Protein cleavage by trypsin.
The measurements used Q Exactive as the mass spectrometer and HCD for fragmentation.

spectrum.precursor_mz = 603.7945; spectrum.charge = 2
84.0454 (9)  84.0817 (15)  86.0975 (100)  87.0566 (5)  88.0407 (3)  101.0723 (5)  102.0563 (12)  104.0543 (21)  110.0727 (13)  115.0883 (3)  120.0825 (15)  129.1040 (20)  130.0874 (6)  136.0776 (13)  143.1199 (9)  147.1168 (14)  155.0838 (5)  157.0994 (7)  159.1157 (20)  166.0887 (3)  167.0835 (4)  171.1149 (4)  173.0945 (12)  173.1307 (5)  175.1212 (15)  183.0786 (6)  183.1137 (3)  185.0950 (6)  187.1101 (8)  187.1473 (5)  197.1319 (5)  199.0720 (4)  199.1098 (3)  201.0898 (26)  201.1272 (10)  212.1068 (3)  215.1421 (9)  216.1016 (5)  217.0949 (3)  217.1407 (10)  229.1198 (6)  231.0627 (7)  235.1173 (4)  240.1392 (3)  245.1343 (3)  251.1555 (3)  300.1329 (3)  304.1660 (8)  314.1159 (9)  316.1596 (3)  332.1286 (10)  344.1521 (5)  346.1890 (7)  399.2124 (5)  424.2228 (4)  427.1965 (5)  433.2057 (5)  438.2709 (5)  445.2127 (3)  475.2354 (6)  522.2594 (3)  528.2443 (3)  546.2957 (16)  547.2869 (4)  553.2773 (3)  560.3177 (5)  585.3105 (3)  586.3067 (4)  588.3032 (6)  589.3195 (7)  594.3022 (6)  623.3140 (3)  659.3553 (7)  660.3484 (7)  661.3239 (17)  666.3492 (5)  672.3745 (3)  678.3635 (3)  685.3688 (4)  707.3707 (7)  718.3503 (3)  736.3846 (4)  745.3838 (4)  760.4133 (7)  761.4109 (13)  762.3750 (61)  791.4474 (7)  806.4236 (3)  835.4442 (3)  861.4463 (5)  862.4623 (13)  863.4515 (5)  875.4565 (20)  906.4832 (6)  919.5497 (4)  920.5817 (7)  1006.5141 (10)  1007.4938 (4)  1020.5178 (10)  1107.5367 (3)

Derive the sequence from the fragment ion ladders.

With a charge of 2+, the precursor at m/z 603.7945 amounts to 1205.574 Da as a neutral molecule.

y series, read from the C-terminus, beginning at water plus a proton (19.018):
y1 175.1212: +156.1034 = R
y2 304.1660: +129.0448 = E
y3 433.2057: +129.0397 = E
y4 546.2957: +113.0900 = L/I
y5 661.3239: +115.0282 = D
y6 762.3750: +101.0511 = T
y7 875.4565: +113.0815 = L/I
Delta (MH+ - last y): 331.13 = an unresolved gap

Stepping through the b ions from the N-terminus, beginning from a proton (1.007):
b2 201.0898: +200.0825 = a gap that could be A + E
b3 332.1286: +131.0388 = M
b4 445.2127: +113.0841 = L/I

Putting the steps together: {200.0825}MLTDLEER. This is not a full sequence. L = Leu or Ile.

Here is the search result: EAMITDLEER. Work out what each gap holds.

- EA: calculated 200.080, observed 200.0825
Its calculated mass is 1205.560 Da, and the precursor gives 1205.574.

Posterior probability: 0.99
Matched peaks: 86.0975 is immonium L/I, 762.3750 is y6, 201.0898 is b2, 104.0543 is immonium M, 875.4565 is y7, 661.3239 is y5, 546.2957 is y4, 175.1212 is y1, 173.0945 is a2, 102.0563 is a1, 332.1286 is b3, 217.1407 is MI-CO internal, 201.1272 is DL-CO internal, 215.1421 is IT internal, 84.0454 is immonium E-H2O, 304.1660 is y2, 183.0786 is b2-H2O, 229.1198 is DL internal, 197.1319 is IT-H2O internal, 187.1473 is IT-CO internal, 433.2057 is y3, 245.1343 is MI internal, 88.0407 is immonium D, 445.2127 is b4